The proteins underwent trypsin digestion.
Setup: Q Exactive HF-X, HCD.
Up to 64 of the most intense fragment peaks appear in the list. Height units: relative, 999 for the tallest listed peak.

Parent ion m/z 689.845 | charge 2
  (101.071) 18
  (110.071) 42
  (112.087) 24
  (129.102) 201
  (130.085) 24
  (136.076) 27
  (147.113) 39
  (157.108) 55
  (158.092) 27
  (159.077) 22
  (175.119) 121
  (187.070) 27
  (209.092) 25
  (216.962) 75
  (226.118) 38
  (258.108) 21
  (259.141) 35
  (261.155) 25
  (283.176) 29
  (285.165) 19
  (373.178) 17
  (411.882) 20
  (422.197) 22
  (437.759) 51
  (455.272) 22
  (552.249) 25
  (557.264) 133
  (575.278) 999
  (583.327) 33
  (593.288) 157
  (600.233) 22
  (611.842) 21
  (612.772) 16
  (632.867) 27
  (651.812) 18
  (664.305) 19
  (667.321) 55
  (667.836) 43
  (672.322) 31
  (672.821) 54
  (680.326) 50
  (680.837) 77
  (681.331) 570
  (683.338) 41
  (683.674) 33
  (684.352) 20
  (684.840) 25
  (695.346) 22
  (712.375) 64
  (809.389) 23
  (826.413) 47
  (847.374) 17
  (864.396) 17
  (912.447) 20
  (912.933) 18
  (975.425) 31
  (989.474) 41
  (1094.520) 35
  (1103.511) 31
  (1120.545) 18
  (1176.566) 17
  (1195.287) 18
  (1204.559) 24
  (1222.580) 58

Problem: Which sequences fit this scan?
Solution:
#1 RQGLQENYNTR	99%

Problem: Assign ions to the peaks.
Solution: y1 = 175.119, y5 = 667.321, y9 = 1094.520, y10 = 1222.580, b2 = 285.165, b4 = 455.272, b5 = 583.327, b6 = 712.375, b7 = 826.413, b8 = 989.474, b9 = 1103.511, b10 = 1204.559, y1-H2O = 157.108, y1-NH3 = 158.092, y2-NH3 = 259.141, y3-NH3 = 373.178, b6-NH3 = 695.346, b7-NH3 = 809.389, a10 = 1176.566, parent-H2O^2 = 680.837, parent-NH3^2 = 681.331, Imm-Q = 101.071, Imm-R-NH3 = 112.087, Imm-Y = 136.076

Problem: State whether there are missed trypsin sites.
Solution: The missed-cleavage count is 1, with no cut after R1.

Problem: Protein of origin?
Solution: General transcription factor II-I repeat domain-containing protein 1 (Gtf2ird1, Q9JI57), residues 670 to 680.